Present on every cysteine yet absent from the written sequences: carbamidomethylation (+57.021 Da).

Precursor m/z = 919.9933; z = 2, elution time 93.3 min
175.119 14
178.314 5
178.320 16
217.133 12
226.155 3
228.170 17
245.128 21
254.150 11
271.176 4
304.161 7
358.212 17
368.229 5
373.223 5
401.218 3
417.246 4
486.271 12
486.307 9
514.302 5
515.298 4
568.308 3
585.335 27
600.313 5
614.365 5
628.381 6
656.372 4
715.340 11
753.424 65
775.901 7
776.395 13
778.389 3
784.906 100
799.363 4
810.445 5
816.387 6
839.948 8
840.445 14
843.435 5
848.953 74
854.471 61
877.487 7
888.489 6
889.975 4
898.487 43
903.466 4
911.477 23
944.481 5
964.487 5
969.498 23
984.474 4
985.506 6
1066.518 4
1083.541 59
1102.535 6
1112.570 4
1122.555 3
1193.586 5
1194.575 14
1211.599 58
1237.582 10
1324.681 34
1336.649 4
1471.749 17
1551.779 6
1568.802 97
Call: (+43.01)-VKPFLQNDTPAPAIER, probability 0.85
Modifications: carbamylation on the N-terminus
Theoretical neutral mass: 1837.9686 Da
Bonds covered: 14 of 15
Observed mass: 1837.972 Da
Order not fixed by the main ion series: P12-A13
Fragment matches: y1 (175.119); internal-PF-CO (217.133); internal-KP (226.155); internal-PF (245.128); b2-NH3 (254.150); b2 (271.176); y2 (304.161); internal-PFL (358.212); b3 (368.229); internal-KPF (373.223); y3 (417.246); internal-PFLQ (486.271); internal-KPFL (486.307); b4 (515.298); y5-NH3 (568.308); y5 (585.335); internal-PFLQN (600.313); b5 (628.381); y6 (656.372); internal-PFLQND (715.340); y7 (753.424); y14-H2O++ (775.901); y14-NH3++ (776.395); y14++ (784.906); y15-H2O++ (839.948); y15-NH3++ (840.445); y15++ (848.953); y8 (854.471); prec-NH3++ (911.477); y9 (969.498); b8 (985.506); y10-NH3 (1066.518); y10 (1083.541); y11-H2O (1193.586); y11-NH3 (1194.575); y11 (1211.599); y12 (1324.681); y13 (1471.749); y14-NH3 (1551.779); y14 (1568.802)

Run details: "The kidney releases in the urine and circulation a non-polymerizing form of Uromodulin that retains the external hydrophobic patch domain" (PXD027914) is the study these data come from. Digest: trypsin. Fragmentation used: HCD.